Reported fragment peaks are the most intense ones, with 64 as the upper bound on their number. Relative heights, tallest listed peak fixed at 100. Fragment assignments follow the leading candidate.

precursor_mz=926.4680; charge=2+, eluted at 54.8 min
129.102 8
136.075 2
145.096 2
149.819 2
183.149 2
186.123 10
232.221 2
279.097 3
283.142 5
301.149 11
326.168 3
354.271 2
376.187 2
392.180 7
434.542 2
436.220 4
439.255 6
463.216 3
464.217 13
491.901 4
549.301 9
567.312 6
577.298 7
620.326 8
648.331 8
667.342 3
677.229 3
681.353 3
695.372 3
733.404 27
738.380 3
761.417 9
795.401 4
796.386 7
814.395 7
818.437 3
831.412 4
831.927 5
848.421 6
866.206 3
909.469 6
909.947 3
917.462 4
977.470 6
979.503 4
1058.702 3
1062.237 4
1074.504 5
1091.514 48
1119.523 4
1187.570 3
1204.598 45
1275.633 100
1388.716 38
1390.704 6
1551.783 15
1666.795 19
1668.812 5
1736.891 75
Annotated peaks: imm. Y = 136.075, b2 = 186.123, internal-DY = 279.097, b3-H2O = 283.142, b3 = 301.149, internal-DYI = 392.180, a4 = 436.220, internal-DYIA = 463.216, b4 = 464.217, a5 = 549.301, b5 = 577.298, y5 = 620.326, b6 = 648.331, y6 = 733.404, b13²⁺ = 738.380, b7 = 761.417, b14²⁺ = 831.412, y7 = 848.421, p-H2O²⁺ = 917.462, y8 = 977.470, y9-NH3 = 1074.504, y9 = 1091.514, b10 = 1119.523, y10-NH3 = 1187.570, y10 = 1204.598, y11 = 1275.633, b12 = 1388.716, y13 = 1551.783, y14 = 1666.795
ID: GKDYIALNEDLRSWTA, more likely than not, 75%; or GKDYLALNEDLRSWTA, less likely, 25%
Precursor neutral mass: 1850.921 Da

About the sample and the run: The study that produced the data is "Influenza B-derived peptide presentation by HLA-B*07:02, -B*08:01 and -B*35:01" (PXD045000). Organism(s): Homo sapiens. Sample details: strain: C1R.B*07:02; material: B-lymphoblastoid cells; genotype: transfected with HLA-B*07:02; treatment: uninfected; extract: HLA class I peptides immunopurified with W6/32 antibody; fraction: pool 6. The workflow contained no protease digestion step. Acquisition instrument: Q Exactive.